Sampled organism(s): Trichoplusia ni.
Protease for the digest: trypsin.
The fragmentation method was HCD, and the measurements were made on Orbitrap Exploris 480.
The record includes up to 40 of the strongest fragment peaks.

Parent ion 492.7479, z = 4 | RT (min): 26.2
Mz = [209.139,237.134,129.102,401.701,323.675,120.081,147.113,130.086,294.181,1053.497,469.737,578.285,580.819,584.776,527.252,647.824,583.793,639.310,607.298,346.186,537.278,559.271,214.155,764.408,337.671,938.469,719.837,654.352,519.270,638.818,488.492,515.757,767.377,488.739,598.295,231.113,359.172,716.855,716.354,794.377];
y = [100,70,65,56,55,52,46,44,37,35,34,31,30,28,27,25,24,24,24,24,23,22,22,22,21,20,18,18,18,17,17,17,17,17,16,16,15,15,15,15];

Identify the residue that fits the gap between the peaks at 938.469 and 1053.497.
Peak-to-peak difference 115.028; matches aspartate (D), residue mass 115.027.

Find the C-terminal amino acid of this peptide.
Lysine, K.

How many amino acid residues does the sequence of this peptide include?
A total of 17 residues.

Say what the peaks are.
y1 +K = 147.113, y2 +F = 294.181, y6 = 764.408, y8 +SS = 938.469, y8^2 = 469.737, y9 +D = 1053.497, y9^2 = 527.252, y10^2 +I = 583.793, y11^2 +Q = 647.824, y12^2 +H = 716.354, b2 +HV = 237.134, b5 +AQT = 537.278, b6^2 +H = 337.671, b7^2 +Q = 401.701, b9^2 +ID = 515.757, b10^2 +S = 559.271, y1-H2O = 129.102, y1-NH3 = 130.086, y11-H2O^2 = 638.818, y11-NH3^2 = 639.310, b5-H2O = 519.270, a2 = 209.139, precursor-NH3^4 = 488.492, imm(F) = 120.081, precursor-NH3^4 isotope = 488.739, y12^2 isotope = 716.855

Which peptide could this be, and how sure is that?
{"HVAQTHQIDSSGQREFK": 0.99}

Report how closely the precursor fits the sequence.
Theory gives m/z 492.7475; the error is then +0.8 ppm.

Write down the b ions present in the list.
b2, b5, b6, b7, b9 and b10.

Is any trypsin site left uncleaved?
The count is 1, after R14.

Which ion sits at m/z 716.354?
m/z: 716.354 | Ion: y12^2 | Description: the last 12 residues (HQIDSSGQREFK), charge 2+